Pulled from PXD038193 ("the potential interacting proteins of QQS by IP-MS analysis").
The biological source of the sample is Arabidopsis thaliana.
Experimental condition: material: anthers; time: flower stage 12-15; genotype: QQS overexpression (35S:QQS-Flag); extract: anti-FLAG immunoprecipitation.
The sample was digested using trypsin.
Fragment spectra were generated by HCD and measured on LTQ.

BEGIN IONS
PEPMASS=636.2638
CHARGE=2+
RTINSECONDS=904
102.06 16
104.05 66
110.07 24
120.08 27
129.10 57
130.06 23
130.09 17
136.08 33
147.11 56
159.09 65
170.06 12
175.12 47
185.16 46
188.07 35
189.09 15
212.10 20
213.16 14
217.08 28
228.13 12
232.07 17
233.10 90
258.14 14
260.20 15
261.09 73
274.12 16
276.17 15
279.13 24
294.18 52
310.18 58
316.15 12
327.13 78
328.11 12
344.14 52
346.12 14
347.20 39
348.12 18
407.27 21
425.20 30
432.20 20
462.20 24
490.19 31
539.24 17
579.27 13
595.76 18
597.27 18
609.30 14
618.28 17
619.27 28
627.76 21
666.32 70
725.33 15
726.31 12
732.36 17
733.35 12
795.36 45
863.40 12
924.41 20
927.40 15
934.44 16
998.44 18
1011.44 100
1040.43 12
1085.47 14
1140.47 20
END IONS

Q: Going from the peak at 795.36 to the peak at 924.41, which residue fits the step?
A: The two peaks differ by 129.05; this matches glutamate (E), residue mass 129.04.

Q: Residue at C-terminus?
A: The residue is arginine (R).

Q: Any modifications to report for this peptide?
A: The answer is no.

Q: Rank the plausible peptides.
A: MESEEGFDATR
Estimated confidence: 0.99

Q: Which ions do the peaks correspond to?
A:
102.06 immonium E
104.05 immonium M
120.08 immonium F
175.12 y1
233.10 a2
261.09 b2
276.17 y2
346.12 int ESE
347.20 y3
348.12 b3
609.30 y5
666.32 y6
795.36 y7
924.41 y8
1011.44 y9
1140.47 y10